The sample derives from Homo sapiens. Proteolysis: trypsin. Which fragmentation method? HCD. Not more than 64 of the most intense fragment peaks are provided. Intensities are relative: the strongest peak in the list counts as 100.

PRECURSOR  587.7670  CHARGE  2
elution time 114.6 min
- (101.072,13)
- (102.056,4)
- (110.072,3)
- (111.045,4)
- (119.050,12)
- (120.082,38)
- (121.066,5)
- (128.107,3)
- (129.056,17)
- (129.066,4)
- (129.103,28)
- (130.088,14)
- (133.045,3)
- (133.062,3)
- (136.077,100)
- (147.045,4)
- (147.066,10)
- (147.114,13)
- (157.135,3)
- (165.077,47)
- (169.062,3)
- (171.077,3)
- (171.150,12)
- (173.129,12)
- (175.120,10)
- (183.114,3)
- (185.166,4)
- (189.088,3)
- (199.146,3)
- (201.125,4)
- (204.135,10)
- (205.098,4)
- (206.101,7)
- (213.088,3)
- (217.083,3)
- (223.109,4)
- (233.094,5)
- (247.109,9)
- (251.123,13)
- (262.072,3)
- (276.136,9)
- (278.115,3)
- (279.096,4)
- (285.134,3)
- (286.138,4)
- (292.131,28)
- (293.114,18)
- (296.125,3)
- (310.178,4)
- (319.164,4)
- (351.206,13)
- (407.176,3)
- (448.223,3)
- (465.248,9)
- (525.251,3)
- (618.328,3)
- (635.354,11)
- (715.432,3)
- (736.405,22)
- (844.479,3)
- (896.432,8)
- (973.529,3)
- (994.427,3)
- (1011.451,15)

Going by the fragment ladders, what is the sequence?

Since the precursor at m/z 587.7670 has charge 2+, its neutral mass is 1173.519 Da.

From the C-terminus, the y series, with water plus one proton (19.018) as its origin:
y1 147.114: +128.096 = K
y2 204.135: +57.021 = G
y3 351.206: +147.071 = F
y4 465.248: +114.042 = N
y6 635.354: +170.106 = a gap that could be A + V, or G + L/I
y7 736.405: +101.051 = T
y8 896.432: +160.027 = C(+57.02)
y9 1011.451: +115.019 = perhaps D
End of the y ladder to MH+: 163.08 = Y

The steps fix Y[115.019]C[Carbamidomethyl]T[170.106]NFGK, where a mass stands for residues that they leave open.

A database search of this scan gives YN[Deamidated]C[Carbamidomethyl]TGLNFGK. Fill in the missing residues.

N[Deamidated] weighs 115.027, for the gap of 115.019.
GL weighs 170.106, for the gap of 170.106.
The whole peptide comes to 1173.512 Da, against 1173.519 measured.

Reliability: 99%
Annotation:
| m/z | ion |
|---|---|
| 120.082 | imm. F |
| 129.103 | y1-H2O |
| 130.088 | y1-NH3 |
| 133.045 | imm. C(cam) |
| 136.077 | imm. Y |
| 147.114 | y1 |
| 204.135 | y2 |
| 205.098 | int FG |
| 262.072 | b2-NH3 |
| 279.096 | b2 |
| 351.206 | y3 |
| 448.223 | y4-NH3 |
| 465.248 | y4 |
| 618.328 | y6-NH3 |
| 635.354 | y6 |
| 736.405 | y7 |
| 896.432 | y8 |
| 994.427 | y9-NH3 |
| 1011.451 | y9 |